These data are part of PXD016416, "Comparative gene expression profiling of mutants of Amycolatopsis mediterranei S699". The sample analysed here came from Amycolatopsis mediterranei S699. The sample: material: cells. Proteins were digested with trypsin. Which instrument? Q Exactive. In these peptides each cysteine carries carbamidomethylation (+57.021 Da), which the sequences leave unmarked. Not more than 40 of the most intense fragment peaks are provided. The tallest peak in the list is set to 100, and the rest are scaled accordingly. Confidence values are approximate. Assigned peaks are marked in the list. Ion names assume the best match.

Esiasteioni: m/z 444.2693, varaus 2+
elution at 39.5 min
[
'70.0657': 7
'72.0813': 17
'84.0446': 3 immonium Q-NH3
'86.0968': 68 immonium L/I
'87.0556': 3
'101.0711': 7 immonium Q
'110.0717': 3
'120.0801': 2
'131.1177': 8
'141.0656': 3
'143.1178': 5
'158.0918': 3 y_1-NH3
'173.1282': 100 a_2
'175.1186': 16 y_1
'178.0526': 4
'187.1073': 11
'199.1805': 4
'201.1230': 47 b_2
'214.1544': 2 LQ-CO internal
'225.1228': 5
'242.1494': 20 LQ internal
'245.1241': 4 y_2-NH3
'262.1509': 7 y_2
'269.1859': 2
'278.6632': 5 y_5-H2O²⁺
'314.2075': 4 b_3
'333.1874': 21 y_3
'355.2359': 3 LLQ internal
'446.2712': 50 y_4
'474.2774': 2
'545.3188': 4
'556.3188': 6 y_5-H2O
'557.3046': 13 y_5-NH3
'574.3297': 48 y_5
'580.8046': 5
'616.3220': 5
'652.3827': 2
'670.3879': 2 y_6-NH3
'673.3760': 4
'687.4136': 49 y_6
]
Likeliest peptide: SLLQLASR
Assignment confidence: secure, 99%
Could also be: nothing close
Theoretical neutral mass: 886.5236 Da; Error: +0.5 ppm; Matched intensity: 83%; Bonds covered: 6 of 7; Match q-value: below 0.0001; Residues the ladder does not order: S1-L2